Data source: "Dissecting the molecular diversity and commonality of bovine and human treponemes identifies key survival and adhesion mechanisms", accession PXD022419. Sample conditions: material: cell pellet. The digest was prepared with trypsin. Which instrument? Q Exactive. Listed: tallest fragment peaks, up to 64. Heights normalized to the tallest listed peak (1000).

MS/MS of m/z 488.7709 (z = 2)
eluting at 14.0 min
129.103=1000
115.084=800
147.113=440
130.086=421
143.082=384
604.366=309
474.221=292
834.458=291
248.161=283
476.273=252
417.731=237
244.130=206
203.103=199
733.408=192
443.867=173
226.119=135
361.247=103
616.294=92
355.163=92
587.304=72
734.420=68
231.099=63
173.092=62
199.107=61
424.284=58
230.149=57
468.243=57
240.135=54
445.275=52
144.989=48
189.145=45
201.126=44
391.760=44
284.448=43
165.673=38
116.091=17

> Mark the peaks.
* 147.113 = y1
* 248.161 = y2
* 361.247 = y3
* 476.273 = y4
* 604.366 = y5
* 733.408 = y6
* 834.458 = y7
* 417.731 = y7(2+)
* 143.082 = b2
* 244.130 = b3
* 616.294 = b6
* 129.103 = y1-H2O
* 130.086 = y1-NH3
* 230.149 = y2-H2O
* 226.119 = b3-H2O
* 355.163 = b4-H2O
* 173.092 = int AT
* 203.103 = int TE-CO
* 231.099 = int TE
* 474.221 = int TEKD

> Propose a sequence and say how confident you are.
AATEKDITK - 0.99